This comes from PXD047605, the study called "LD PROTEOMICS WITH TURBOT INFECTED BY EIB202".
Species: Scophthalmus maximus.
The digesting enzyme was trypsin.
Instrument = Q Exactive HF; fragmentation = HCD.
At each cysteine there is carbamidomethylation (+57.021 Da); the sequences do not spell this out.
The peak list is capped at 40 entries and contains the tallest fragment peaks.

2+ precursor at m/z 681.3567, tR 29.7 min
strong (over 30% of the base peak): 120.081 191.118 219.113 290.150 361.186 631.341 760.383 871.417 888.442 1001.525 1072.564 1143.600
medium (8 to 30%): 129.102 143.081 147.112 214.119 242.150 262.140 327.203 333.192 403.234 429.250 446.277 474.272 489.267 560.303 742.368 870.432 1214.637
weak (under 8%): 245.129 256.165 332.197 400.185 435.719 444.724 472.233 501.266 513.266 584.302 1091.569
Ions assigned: 147.112 [y1 +K]; 262.140 [y2 +D]; 489.267 [y4 +QV]; 560.303 [y5 +A]; 631.341 [y6 +A]; 760.383 [y7 +E]; 888.442 [y8 +Q]; 444.724 [y8++]; 1001.525 [y9 +L]; 501.266 [y9++]; 1072.564 [y10 +A]; 1143.600 [y11 +A]; 1214.637 [y12 +A]; 219.113 [b2 +FA]; 290.150 [b3 +A]; 361.186 [b4 +A]; 474.272 [b5 +L]; 129.102 [y1-H2O]; 742.368 [y7-H2O]; 870.432 [y8-H2O]; 871.417 [y8-NH3]; 435.719 [y8-H2O++]; 191.118 [a2]; 333.192 [a4]; 446.277 [a5]; 143.081 [internal-AA]; 214.119 [internal-AAA]; 242.150 [internal-LQ]; 256.165 [internal-AAL]; 327.203 [internal-AAAL]; 400.185 [internal-QEAA]; 120.081 [Imm-F]
Call: FAAALQEAAQVDK
Reliability: 99%
Modifications: none
Formula: C60H96N16O20
Theoretical neutral mass: 1360.6987 Da
Bonds covered: 11 of 12
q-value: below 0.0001
Residues whose order the peaks leave open: Q10-V11